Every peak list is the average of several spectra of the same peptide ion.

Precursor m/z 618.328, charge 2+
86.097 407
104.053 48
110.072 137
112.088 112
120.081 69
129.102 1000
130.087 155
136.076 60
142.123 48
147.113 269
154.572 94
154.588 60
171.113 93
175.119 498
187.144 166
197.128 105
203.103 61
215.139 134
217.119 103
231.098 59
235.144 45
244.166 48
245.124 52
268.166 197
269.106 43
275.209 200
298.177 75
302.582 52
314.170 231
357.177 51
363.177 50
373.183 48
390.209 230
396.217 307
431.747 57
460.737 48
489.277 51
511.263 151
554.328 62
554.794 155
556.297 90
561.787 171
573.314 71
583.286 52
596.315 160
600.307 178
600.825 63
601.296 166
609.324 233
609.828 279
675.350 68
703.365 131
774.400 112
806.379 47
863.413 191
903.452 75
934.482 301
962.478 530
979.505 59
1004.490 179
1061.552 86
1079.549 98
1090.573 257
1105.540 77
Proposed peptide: ITTEAFNQRR
ID confidence: 99%
Modified residues: none; Formula: C52H86N18O17; Calculated monoisotopic mass: 1234.6418 Da; Source protein: Ribosomal RNA small subunit methyltransferase A (rsmA, P06992); Protein positions: 213-222; Taxon: Escherichia coli; Residues whose order the peaks leave open: A5-R9
Labelled peaks:
m/z 175.119: y1
m/z 396.217: y6++
m/z 460.737: y7++
m/z 511.263: y8++
m/z 561.787: y9++
m/z 215.139: b2
m/z 556.297: y4-NH3
m/z 703.365: y5-NH3
m/z 774.400: y6-NH3
m/z 903.452: y7-NH3
m/z 1004.490: y8-NH3
m/z 1105.540: y9-NH3
m/z 197.128: b2-H2O
m/z 298.177: b3-H2O
m/z 187.144: a2
m/z 609.324: prec-H2O++
m/z 86.097: Imm-L/I
m/z 112.088: Imm-R-NH3
m/z 120.081: Imm-F
m/z 609.828: prec-H2O++ 13C

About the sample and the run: Sample from Escherichia coli. Fragmentation type: HCD.